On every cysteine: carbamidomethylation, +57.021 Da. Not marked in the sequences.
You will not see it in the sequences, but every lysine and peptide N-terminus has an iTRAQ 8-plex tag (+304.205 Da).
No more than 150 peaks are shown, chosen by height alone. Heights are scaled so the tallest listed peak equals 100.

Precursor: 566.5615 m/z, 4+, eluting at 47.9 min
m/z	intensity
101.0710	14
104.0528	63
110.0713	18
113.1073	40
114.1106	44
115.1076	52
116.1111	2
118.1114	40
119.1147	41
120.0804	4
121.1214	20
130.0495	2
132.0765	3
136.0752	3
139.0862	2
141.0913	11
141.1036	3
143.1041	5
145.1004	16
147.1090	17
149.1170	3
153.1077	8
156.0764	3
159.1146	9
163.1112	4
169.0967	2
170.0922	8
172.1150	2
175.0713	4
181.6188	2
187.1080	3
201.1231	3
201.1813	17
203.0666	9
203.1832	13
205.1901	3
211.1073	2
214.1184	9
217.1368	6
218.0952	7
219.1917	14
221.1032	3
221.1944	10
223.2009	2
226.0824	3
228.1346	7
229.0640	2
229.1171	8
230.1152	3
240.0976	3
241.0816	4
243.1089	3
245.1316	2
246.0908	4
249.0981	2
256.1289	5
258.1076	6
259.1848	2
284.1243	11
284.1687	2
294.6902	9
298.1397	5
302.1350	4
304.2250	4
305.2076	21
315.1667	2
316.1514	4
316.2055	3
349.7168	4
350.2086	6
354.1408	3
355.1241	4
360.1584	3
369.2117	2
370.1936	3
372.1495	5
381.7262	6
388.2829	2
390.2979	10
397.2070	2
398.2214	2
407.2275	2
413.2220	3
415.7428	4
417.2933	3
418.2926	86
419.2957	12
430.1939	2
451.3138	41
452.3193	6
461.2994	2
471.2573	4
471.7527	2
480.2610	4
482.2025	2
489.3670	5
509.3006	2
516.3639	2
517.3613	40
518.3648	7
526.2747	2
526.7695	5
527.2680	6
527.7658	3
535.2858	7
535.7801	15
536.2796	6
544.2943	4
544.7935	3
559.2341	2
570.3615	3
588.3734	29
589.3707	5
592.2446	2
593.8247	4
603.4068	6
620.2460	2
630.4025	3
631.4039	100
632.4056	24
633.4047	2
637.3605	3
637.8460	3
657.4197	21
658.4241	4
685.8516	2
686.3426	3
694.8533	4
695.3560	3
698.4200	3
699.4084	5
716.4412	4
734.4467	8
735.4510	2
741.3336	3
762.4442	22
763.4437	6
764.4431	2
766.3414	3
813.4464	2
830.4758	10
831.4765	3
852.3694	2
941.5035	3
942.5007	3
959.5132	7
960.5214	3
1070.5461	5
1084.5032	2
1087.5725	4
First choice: LVNMLDSVQENQHK
Estimated confidence: very high
Formula: C83[13C]14H163N27[15N]2O30S
Monoisotopic mass: 2262.2252 Da
Bonds covered: 11 of 13
Taxon: Capra hircus
Neutral mass: 2262.217 Da
Peak assignments: [(451.31, "y1+ +K"), (588.37, "y2+ +H"), (294.69, "y2++"), (830.48, "y4+ +NQ"), (415.74, "y4++"), (959.51, "y5+ +E"), (480.26, "y5++"), (1087.57, "y6+ +Q"), (544.29, "y6++"), (593.82, "y7++ +V"), (694.85, "y9++ +DS"), (418.29, "b1+ +L"), (517.36, "b2+ +V"), (631.40, "b3+ +N"), (762.44, "b4+ +M"), (570.36, "y2-H2O+"), (698.42, "y3-H2O+"), (699.41, "y3-NH3+"), (350.21, "y3-NH3++"), (813.45, "y4-NH3+"), (407.23, "y4-NH3++"), (941.50, "y5-H2O+"), (471.26, "y5-H2O++"), (471.75, "y5-NH3++"), (1070.55, "y6-NH3+"), (535.29, "y6-H2O++"), (535.78, "y6-NH3++"), (685.85, "y9-H2O++"), (686.34, "y9-NH3++"), (390.30, "a1+"), (489.37, "a2+"), (603.41, "a3+"), (734.45, "a4+"), (169.10, "int SV-H2O"), (175.07, "int DS-CO"), (187.11, "int SV"), (201.12, "int LD-CO"), (203.07, "int DS"), (214.12, "int VN"), (217.14, "int ML-CO"), (218.10, "int NM-CO"), (228.13, "int VQ"), (229.12, "int LD"), (240.10, "int QE-H2O"), (243.11, "int NQ"), (245.13, "int ML"), (246.09, "int NM"), (258.11, "int QE"), (284.12, "int DSV-H2O"), (302.14, "int DSV"), (315.17, "int SVQ"), (354.14, "int QEN-H2O"), (360.16, "int MLD"), (372.15, "int QEN"), (430.19, "int DSVQ"), (101.07, "Q immonium"), (104.05, "M immonium"), (110.07, "H immonium"), (113.11, "reporter"), (114.11, "reporter"), (115.11, "reporter"), (116.11, "reporter"), (118.11, "reporter"), (119.11, "reporter"), (121.12, "reporter"), (419.30, "b1+ 13C"), (452.32, "y1+ 13C"), (518.36, "b2+ 13C"), (536.28, "y6-NH3++ 13C"), (544.79, "y6++ 13C"), (632.41, "b3+ 13C"), (633.40, "b3+ 13C2"), (695.36, "y9++ 13C"), (735.45, "a4+ 13C"), (763.44, "b4+ 13C"), (764.44, "b4+ 13C2"), (831.48, "y4+ 13C"), (942.50, "y5-H2O+ 13C"), (960.52, "y5+ 13C")]

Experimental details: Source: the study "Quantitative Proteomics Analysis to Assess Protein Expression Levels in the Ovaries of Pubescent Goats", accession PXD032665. Biological source: Capra hircus. Recorded for this sample: strain: Anhui white goat; material: ovary; itraq mix: prepubertal and pubertal ovaries. The proteins underwent trypsin digestion. For these measurements the instrument was Q Exactive HF.